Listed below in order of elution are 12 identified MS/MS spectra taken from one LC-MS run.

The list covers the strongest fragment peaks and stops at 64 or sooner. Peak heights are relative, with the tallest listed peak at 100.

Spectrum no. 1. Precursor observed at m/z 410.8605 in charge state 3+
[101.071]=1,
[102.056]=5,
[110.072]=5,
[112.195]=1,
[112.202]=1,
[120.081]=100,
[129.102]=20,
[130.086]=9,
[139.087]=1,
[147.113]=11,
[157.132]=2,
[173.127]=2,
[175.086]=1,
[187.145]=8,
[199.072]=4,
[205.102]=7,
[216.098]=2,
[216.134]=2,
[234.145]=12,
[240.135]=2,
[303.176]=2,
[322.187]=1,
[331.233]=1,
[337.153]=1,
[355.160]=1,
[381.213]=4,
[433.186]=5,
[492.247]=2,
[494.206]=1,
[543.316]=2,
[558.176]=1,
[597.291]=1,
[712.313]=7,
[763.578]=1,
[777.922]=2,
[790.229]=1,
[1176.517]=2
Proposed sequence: FNEKDSEFSK
Estimated confidence: high, 99%
Alternatives: nothing close
Mass error: +2.6 ppm | Cleavages seen: 5 of 9
Fragment annotation: imm. F at 120.081 | y1-H2O at 129.102 | y2 at 234.145 | y1 at 147.113 | y1-NH3 at 130.086 | y6 at 712.313 | imm. E at 102.056 | y3 at 381.213 | y4-H2O at 492.247 | y2-H2O at 216.134 | y5 at 597.291

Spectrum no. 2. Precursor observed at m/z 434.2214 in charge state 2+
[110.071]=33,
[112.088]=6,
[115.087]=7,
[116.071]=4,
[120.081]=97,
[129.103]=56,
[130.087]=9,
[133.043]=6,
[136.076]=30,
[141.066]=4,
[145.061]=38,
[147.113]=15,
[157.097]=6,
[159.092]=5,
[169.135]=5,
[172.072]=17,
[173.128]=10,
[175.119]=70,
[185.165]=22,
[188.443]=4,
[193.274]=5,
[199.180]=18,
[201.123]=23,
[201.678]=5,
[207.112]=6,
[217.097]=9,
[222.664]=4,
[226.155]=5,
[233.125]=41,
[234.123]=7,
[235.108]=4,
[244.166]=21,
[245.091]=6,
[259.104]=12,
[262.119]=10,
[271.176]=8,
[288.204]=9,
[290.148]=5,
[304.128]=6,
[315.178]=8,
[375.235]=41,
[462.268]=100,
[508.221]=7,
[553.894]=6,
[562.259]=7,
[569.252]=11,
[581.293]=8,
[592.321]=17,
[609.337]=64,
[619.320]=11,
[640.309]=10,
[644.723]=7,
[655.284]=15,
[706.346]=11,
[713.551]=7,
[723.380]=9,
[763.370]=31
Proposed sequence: SGNFSSLR
Estimated confidence: high, 99%
Alternatives: nothing close
Mass error: +4.2 ppm | Cleavages seen: 6 of 7
Fragment annotation: y4 at 462.268 | imm. F at 120.081 | y1 at 175.119 | y5 at 609.337 | y3 at 375.235 | b2 at 145.061 | y7-NH3 at 763.370 | int SL at 201.123 | int GN at 172.072 | b3 at 259.104 | int NF at 262.119 | int SL-CO at 173.128 | int FS-H2O at 217.097 | y2 at 288.204 | y6 at 723.380 | y2-NH3 at 271.176 | int NF-CO at 234.123 | int FS-CO at 207.112 | imm. R-NH3 at 112.088 | int FS at 235.108

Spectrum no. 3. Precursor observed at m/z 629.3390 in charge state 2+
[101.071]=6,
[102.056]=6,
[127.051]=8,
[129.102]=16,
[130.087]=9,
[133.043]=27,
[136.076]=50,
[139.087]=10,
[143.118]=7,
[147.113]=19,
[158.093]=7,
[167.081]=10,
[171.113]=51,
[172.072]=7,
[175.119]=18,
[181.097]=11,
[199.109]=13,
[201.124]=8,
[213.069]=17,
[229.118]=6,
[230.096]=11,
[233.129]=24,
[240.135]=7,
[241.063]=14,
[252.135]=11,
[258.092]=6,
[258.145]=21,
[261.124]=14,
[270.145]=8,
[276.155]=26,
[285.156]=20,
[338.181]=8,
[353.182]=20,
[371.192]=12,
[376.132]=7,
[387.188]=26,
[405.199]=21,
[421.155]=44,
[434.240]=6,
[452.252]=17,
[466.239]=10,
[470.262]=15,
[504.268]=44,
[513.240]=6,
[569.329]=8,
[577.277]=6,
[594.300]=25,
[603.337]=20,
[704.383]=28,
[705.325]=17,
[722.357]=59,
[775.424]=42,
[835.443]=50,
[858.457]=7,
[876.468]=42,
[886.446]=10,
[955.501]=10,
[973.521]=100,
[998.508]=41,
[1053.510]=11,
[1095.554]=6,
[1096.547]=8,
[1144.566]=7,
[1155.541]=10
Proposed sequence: LGNPTATVVEEK
Estimated confidence: high, 99%
Alternatives: nothing close
Mass error: +1.8 ppm | Cleavages seen: 10 of 11
Fragment annotation: y9 at 973.521 | b2 at 171.113 | y4 at 504.268 | y8 at 876.468 | y7 at 775.424 | y6 at 704.383 | y3-H2O at 387.188 | y2 at 276.155 | y2-H2O at 258.145 | y3 at 405.199 | b3 at 285.156 | y5 at 603.337 | y1 at 147.113 | y1-H2O at 129.102 | int PTATV at 470.262 | int PT at 199.109 | int PTAT at 371.192 | int PTA-H2O at 252.135 | int PT-H2O at 181.097 | y1-NH3 at 130.087 | int TV at 201.124 | int PTATVV at 569.329 | int PTA at 270.145 | a2 at 143.118 | y8-H2O at 858.457 | int GN at 172.072 | int VE at 229.118 | imm. E at 102.056
Likely interfering peptide: C[Carbamidomethyl]PYLQQQYR (2+), giving y1 at 175.119 | b2 at 258.092 | y2 at 338.181 | b3 at 421.155 | y3 at 466.239 | y4 at 594.300 | y5 at 722.357 | y6 at 835.443 | y7 at 998.508 | y8 at 1095.554

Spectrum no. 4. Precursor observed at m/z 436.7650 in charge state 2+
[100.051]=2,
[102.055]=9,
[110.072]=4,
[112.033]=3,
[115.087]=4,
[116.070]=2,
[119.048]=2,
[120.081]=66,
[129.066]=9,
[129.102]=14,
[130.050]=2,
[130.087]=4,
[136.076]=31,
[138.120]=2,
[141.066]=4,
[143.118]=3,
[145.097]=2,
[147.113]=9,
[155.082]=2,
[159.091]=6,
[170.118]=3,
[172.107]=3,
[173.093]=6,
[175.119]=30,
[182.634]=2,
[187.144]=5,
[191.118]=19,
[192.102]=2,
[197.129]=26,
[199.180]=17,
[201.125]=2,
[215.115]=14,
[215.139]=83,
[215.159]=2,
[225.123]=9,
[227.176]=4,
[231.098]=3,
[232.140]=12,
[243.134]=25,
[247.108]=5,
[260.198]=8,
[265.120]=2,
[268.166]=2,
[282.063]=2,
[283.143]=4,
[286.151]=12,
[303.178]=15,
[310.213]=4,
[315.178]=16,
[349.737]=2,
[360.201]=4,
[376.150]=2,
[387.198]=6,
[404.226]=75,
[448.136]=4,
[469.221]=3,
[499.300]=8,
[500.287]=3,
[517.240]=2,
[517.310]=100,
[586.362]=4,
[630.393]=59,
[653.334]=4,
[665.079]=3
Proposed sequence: ELILTAGR
Estimated confidence: high, 99%
Alternatives: nothing close
Mass error: +3.1 ppm | Cleavages seen: 6 of 7
Fragment annotation: y5 at 517.310 | a2 at 215.139 | y4 at 404.226 | y6 at 630.393 | y1 at 175.119 | b2 at 243.134 | int LI-CO at 199.180 | y3 at 303.178 | y2-NH3 at 215.115 | y3-NH3 at 286.151 | y2 at 232.140 | a1 at 102.055 | b2-H2O at 225.123 | int AG at 129.066 | y5-H2O at 499.300 | int TA at 173.093 | y4-NH3 at 387.198 | int LI at 227.176 | y5-NH3 at 500.287 | int TA-H2O at 155.082 | int TA-CO at 145.097

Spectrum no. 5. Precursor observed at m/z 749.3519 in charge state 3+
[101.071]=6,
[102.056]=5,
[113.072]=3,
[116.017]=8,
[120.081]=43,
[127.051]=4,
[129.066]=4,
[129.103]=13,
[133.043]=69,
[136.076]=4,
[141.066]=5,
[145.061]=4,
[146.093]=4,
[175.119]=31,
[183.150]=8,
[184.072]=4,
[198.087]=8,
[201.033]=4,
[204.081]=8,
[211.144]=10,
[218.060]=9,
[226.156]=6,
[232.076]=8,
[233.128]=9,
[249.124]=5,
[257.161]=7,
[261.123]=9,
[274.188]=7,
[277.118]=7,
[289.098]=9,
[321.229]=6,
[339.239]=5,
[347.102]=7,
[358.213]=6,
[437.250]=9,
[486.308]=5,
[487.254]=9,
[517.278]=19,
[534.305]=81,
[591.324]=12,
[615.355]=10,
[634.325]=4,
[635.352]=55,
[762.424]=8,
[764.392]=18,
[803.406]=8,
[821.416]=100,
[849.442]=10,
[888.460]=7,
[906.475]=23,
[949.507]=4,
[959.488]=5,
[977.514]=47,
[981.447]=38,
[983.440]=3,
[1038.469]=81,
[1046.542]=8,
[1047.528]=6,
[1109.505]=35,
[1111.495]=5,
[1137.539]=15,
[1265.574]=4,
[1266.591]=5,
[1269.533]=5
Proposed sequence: KPLFEFSGAC[Carbamidomethyl]AGC[Carbamidomethyl]GETPYVR
Estimated confidence: high, 99%
Alternatives: nothing close
Mass error: +1.9 ppm | Cleavages seen: 18 of 19
Fragment annotation: y7 at 821.416 | y9 at 1038.469 | y4 at 534.305 | imm. C(cam) at 133.043 | y5 at 635.352 | b9 at 977.514 | imm. F at 120.081 | y8 at 981.447 | y10 at 1109.505 | y1 at 175.119 | b8 at 906.475 | y4-NH3 at 517.278 | y6 at 764.392 | b10 at 1137.539 | b7 at 849.442 | int PL at 211.144 | b5 at 615.355 | int GAC[Carbamidomethyl] at 289.098 | int GC[Carbamidomethyl] at 218.060 | int PY-CO at 233.128 | y3 at 437.250 | int PLFE at 487.254 | int PY at 261.123 | b6 at 762.424 | int PL-CO at 183.150 | int AC[Carbamidomethyl]-CO at 204.081 | y7-H2O at 803.406 | int AC[Carbamidomethyl] at 232.076 | int C[Carbamidomethyl]GE at 347.102 | y2 at 274.188 | b8-H2O at 888.460 | int FE at 277.118 | y2-NH3 at 257.161 | b3-H2O at 321.229 | int PLF at 358.213 | int GA-CO at 101.071 | b2 at 226.156 | b3 at 339.239 | b4 at 486.308 | imm. E at 102.056 | int FE-CO at 249.124 | y11 at 1269.533 | int GA at 129.066 | int PLFEF at 634.325 | int SG-H2O at 127.051 | imm. Y at 136.076 | int SG at 145.061

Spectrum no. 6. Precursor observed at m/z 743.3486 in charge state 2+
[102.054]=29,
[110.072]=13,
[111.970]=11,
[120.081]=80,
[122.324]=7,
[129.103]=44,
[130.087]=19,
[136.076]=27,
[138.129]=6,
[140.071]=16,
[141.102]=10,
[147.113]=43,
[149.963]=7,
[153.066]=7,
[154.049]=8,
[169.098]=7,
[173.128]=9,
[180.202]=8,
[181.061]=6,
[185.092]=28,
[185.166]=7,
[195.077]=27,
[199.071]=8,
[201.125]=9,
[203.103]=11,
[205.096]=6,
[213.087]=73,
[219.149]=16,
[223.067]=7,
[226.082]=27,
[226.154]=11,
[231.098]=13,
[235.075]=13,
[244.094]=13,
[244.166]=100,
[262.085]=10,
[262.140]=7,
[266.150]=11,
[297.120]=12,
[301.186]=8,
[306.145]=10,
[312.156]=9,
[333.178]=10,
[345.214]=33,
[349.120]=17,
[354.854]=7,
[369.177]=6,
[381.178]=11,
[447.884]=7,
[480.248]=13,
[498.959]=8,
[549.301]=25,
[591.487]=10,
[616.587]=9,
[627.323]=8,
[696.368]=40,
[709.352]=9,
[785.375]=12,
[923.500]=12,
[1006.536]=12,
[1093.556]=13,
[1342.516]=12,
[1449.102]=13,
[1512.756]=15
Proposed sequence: ENASAEVSAFFADK
Estimated confidence: high, 99%
Alternatives: nothing close
Mass error: +2.9 ppm | Cleavages seen: 7 of 13
Fragment annotation: imm. F at 120.081 | y1-H2O at 129.103 | y1 at 147.113 | a1 at 102.054 | b2-H2O at 226.082 | y1-NH3 at 130.087 | y4 at 480.248 | b2 at 244.094 | b3-H2O at 297.120 | y7 at 785.375 | y3 at 333.178 | int SAF at 306.145 | y5 at 627.323 | y2 at 262.140

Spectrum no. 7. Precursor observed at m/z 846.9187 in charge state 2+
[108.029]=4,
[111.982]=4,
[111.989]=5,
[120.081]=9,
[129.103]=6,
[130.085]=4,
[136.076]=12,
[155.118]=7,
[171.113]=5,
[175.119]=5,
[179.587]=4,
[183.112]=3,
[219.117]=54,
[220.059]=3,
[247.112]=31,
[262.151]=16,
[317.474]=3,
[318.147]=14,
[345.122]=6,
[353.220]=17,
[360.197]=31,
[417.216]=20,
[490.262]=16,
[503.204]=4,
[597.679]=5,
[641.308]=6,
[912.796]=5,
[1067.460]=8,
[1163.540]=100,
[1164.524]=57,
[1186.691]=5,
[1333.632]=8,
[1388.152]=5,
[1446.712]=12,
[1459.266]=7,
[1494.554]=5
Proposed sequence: M[Oxidation]VIGIPSC[Carbamidomethyl]ITDVESR
Estimated confidence: high, 99%
Alternatives: nothing close
Mass error: +0.4 ppm | Cleavages seen: 7 of 14
Fragment annotation: y10 at 1163.540 | a2 at 219.117 | b2 at 247.112 | b3 at 360.197 | b4 at 417.216 | b4-CH4SO at 353.220 | y2 at 262.151 | y4 at 490.262 | y13 at 1446.712 | y12 at 1333.632 | int PSC[Carbamidomethyl] at 345.122 | int IG at 171.113 | y1 at 175.119 | b2-CH4SO at 183.112

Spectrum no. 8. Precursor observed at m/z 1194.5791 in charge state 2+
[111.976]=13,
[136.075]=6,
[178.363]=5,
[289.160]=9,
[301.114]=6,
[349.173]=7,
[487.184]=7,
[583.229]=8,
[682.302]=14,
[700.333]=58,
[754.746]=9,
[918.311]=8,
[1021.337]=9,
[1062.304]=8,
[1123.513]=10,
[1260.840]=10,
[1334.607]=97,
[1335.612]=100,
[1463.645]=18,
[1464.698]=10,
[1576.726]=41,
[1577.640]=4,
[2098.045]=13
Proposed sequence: IDAGNELVLEPNPYYPNAENR
Estimated confidence: fairly high, 90%
Alternatives: nothing close
Mass error: +1.8 ppm | Cleavages seen: 6 of 20
Fragment annotation: y11 isotope at 1335.612 | y11 at 1334.607 | y6 at 700.333 | y13 at 1576.726 | y12 at 1463.645 | y9 at 1123.513 | y2 at 289.160 | b6-NH3 at 583.229 | int GNE at 301.114 | imm. Y at 136.075

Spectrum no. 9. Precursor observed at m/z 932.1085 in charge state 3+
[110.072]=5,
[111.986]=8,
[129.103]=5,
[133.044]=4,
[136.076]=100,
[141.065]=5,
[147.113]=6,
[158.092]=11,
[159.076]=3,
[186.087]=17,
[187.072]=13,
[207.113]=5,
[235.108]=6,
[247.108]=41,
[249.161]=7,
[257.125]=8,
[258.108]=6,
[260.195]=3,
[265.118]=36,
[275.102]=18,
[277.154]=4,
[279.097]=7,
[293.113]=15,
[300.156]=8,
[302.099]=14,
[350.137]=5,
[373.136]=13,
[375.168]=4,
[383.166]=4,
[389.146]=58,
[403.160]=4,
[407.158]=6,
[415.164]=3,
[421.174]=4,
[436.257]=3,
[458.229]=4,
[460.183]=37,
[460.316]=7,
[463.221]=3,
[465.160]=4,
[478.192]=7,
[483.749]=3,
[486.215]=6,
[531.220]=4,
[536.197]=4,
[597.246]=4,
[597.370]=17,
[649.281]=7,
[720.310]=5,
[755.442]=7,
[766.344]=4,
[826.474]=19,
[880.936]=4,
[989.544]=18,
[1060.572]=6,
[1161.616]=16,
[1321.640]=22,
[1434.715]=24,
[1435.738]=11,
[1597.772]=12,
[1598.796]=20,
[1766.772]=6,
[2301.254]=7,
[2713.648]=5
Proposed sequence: EYNAAYDADALYLC[Carbamidomethyl]TAYAGTHSLIK
Estimated confidence: high, 99%
Alternatives: nothing close
Mass error: +2.9 ppm | Cleavages seen: 14 of 24
Fragment annotation: imm. Y at 136.076 | b3-H2O at 389.146 | b4-H2O at 460.183 | a2 at 265.118 | y13 at 1434.715 | y12 at 1321.640 | y8 at 826.474 | y9 at 989.544 | b2-H2O at 275.102 | y5 at 597.370 | int NA at 186.087 | y11 at 1161.616 | b2 at 293.113 | int DAD at 302.099 | int DADA at 373.136 | int DA at 187.072 | int NA-CO at 158.092 | int DAL at 300.156 | int NAA at 257.125 | int LY-CO at 249.161 | int YD at 279.097 | y4 at 460.316 | y7 at 755.442 | b4 at 478.192 | y1 at 147.113 | int ADA at 258.108 | b3 at 407.158 | y10 at 1060.572 | int AY at 235.108 | y1-H2O at 129.103 | imm. H at 110.072 | int GT-H2O at 141.065 | int AY-CO at 207.113 | b5-H2O at 531.220 | int GTHS at 383.166 | int LC[Carbamidomethyl]T at 375.168 | imm. C(cam) at 133.044 | int LY at 277.154 | int YDAD at 465.160 | int DALY at 463.221 | int GT at 159.076 | y2 at 260.195

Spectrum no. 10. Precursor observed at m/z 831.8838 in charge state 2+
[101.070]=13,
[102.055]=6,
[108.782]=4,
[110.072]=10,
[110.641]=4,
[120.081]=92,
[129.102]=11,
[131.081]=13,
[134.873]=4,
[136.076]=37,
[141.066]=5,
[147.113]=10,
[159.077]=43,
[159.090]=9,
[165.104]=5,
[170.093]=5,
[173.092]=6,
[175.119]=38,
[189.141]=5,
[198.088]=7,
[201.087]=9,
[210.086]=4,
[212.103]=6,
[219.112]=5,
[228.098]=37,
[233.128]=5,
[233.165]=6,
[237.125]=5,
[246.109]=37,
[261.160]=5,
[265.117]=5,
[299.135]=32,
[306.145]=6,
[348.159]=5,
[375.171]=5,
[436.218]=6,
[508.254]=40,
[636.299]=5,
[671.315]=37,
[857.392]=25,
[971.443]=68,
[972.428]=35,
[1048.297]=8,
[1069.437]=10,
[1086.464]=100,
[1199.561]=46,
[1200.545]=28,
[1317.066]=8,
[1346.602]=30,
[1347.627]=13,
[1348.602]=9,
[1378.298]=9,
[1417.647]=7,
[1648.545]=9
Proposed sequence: TGSAFLDNWYGFER
Estimated confidence: high, 99%
Alternatives: nothing close
Mass error: +3.4 ppm | Cleavages seen: 10 of 13
Fragment annotation: y8 at 1086.464 | imm. F at 120.081 | y7 at 971.443 | y9 at 1199.561 | b2 at 159.077 | y4 at 508.254 | y1 at 175.119 | b3 at 246.109 | imm. Y at 136.076 | y5 at 671.315 | b3-H2O at 228.098 | b4-H2O at 299.135 | y10 at 1346.602 | y6 at 857.392 | a2 at 131.081 | y8-NH3 at 1069.437 | imm. W at 159.090 | y11 at 1417.647 | int SAF at 306.145 | imm. E at 102.055 | int FL-CO at 233.165 | int AF at 219.112 | b2-H2O at 141.066 | int FL at 261.160

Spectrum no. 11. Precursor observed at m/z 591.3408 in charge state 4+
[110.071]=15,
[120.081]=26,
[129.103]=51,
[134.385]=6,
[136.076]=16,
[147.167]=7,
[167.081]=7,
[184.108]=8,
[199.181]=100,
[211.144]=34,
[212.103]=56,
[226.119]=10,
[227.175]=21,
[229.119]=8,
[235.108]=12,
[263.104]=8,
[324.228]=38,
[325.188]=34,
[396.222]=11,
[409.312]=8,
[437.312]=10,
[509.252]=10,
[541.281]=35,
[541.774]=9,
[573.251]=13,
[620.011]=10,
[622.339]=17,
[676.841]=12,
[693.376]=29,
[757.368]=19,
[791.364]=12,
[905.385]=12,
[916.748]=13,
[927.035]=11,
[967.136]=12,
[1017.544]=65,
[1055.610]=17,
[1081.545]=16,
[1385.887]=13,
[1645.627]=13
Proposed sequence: LIDFDKPILIIPNLAIHM[Oxidation]NR
Estimated confidence: fairly high, 90%
Alternatives: nothing close
Mass error: +4.2 ppm | Cleavages seen: 5 of 19
Fragment annotation: a2 at 199.181 | int PIL at 324.228 | y9(2+) at 541.281 | y6-CH4SO at 693.376 | imm. F at 120.081 | b2 at 227.175 | y6 at 757.368 | b9 at 1055.610 | y5-CH4SO at 622.339 | y9 at 1081.545 | imm. H at 110.071 | y4 at 573.251 | int PNLA at 396.222 | int PILI at 437.312 | y4-CH4SO at 509.252

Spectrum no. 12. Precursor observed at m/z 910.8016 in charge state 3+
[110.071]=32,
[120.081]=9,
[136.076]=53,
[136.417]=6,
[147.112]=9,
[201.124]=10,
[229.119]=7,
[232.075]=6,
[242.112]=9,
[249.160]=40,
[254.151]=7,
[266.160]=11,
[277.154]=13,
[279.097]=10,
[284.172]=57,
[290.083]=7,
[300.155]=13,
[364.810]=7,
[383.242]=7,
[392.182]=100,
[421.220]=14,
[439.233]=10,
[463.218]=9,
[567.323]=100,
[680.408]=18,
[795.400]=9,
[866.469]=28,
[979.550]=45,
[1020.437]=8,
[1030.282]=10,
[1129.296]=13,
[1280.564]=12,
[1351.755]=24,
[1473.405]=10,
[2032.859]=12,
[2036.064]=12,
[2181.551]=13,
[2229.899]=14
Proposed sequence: LYDIAC[Carbamidomethyl]EGMNLVTASILADIPSVHK
Estimated confidence: fairly high, 90%
Alternatives: nothing close
Mass error: +2.2 ppm | Cleavages seen: 11 of 24
Fragment annotation: b3 at 392.182 | y5 at 567.323 | y2 at 284.172 | imm. Y at 136.076 | y9 at 979.550 | a2 at 249.160 | imm. H at 110.071 | y8 at 866.469 | y13 at 1351.755 | y6 at 680.408 | int PSVH at 421.220 | int DIA at 300.155 | b2 at 277.154 | b11 at 1280.564 | y2-H2O at 266.160 | int YD at 279.097 | int VT at 201.124 | int YDIA at 463.218 | y1 at 147.112 | int DI at 229.119 | y3 at 383.242 | int C[Carbamidomethyl]E at 290.083 | int AC[Carbamidomethyl] at 232.075

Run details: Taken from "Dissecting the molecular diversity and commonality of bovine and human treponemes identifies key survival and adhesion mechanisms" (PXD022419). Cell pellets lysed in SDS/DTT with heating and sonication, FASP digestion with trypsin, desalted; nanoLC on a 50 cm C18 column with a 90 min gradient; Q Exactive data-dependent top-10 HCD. Recorded for this sample: organism: Treponema pedis; material: cell pellet. The peptides come from proteins digested with trypsin. The spectra were recorded on Q Exactive.